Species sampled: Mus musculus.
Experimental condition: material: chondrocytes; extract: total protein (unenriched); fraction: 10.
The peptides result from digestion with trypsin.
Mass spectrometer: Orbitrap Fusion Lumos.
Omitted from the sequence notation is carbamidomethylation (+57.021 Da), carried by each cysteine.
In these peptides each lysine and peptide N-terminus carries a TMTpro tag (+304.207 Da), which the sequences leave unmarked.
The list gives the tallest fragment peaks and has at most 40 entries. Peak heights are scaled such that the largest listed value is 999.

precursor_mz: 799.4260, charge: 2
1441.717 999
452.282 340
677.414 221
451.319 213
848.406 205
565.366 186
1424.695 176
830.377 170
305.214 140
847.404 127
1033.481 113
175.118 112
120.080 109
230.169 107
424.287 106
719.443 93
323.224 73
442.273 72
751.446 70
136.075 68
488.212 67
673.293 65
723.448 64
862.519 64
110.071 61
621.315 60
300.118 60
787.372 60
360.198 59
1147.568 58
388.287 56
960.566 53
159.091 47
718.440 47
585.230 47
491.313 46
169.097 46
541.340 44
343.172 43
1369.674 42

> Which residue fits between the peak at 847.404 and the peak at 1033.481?
The spacing comes out at 186.077. That corresponds to tryptophan (W), residue mass 186.079.

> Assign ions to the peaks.
175.118 → y1 +R
360.198 → y3 +NA
847.404 → y8
1033.481 → y9 +W
452.282 → b1 +F
565.366 → b2 +L
751.446 → b3 +W
343.172 → y3-NH3
830.377 → y8-NH3
424.287 → a1
723.448 → a3
488.212 → int(PGFGE)
120.080 → F immonium
159.091 → W immonium
305.214 → whole tag

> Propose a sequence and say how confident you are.
FLWPGFGENAR - firm, 99%

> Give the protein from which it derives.
Phosphoenolpyruvate carboxykinase [GTP], mitochondrial (Pck2, Q8BH04), residues 543 to 553.